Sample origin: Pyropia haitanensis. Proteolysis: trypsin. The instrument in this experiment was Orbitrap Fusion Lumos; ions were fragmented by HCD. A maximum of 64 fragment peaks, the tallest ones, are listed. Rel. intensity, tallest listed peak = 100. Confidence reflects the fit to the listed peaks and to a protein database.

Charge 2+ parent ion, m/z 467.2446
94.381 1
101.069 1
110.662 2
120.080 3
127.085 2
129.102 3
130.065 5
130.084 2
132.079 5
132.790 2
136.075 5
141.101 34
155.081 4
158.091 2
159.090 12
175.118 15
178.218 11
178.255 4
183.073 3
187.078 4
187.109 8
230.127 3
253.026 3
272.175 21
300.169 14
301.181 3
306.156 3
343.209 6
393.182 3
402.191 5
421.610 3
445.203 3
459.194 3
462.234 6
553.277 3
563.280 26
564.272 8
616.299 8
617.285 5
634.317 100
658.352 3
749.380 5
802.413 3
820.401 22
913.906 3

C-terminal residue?
R (arginine).

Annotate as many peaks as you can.
y1 175.118
y4 462.234
y5 563.280
y6 634.317
y7 820.401
b2 300.169
y1-NH3 158.091
y4-NH3 445.203
y6-H2O 616.299
y6-NH3 617.285
y7-NH3^2 402.191
a2 272.175
a3 343.209
imm. W 159.090

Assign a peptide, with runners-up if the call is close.
  LWATSAER	confident

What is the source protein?
Uncharacterized protein (I4F81_007707, A0ACC3C4T2, Pyropia yezoensis), residues 367 to 374.

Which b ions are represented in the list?
b2.

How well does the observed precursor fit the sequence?
Taking 467.2431 as the calculated m/z, the error equals +3.3 ppm.

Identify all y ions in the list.
y1, y4, y5, y6 and y7.